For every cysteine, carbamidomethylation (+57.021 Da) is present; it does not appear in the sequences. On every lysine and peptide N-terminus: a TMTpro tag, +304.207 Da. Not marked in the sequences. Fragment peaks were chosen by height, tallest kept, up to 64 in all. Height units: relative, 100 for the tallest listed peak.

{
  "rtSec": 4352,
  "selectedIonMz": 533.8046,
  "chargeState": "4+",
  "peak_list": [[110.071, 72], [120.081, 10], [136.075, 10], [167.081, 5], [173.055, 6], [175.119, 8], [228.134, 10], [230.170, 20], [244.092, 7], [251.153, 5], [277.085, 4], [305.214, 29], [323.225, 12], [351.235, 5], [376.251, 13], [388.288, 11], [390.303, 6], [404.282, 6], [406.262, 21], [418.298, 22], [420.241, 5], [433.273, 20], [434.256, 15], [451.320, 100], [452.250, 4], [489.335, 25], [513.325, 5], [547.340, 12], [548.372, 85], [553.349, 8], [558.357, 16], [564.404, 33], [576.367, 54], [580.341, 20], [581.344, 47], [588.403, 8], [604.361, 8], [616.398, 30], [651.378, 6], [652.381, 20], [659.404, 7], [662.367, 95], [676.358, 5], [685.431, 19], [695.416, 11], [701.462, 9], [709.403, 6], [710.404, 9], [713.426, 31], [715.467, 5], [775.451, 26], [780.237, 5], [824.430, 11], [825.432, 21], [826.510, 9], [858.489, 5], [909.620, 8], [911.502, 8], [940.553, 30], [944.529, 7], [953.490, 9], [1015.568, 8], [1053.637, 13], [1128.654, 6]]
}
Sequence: LASHLNLAM(+15.99)CHLK
Assignment confidence: 0.99
Elemental formula: C81[13C]14H160N22[15N]4O24S2
Theoretical neutral mass: 2131.1891 Da
Matched intensity: 51%
Bonds covered: 10 of 12
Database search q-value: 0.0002
Source protein: Peptidyl-prolyl cis-trans isomerase FKBP4 (Fkbp4, P30416)
Residues: 319-331
Precursor neutral mass: 2131.189 Da
Assigned peaks:
* 110.071 = Imm-H
* 228.134 = internal LN
* 305.214 = whole tag
* 351.235 = y3++
* 390.303 = a1
* 418.298 = b1
* 451.320 = y1
* 489.335 = b2
* 548.372 = a3
* 558.357 = b3-H2O
* 564.404 = y2
* 576.367 = b3
* 685.431 = a4
* 695.416 = b4-H2O
* 701.462 = y3
* 713.426 = b4
* 826.510 = b5
* 940.553 = b6
* 944.529 = y5-CH4SO
* 1015.568 = y6-CH4SO
* 1053.637 = b7
* 1128.654 = y7-CH4SO

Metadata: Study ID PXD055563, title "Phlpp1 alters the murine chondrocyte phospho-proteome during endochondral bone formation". The sample was prepared from Mus musculus. Sample details: material: chondrocytes; extract: total protein (unenriched); fraction: 07. Proteins were subjected to digestion with trypsin. The measurements were made on Orbitrap Fusion Lumos.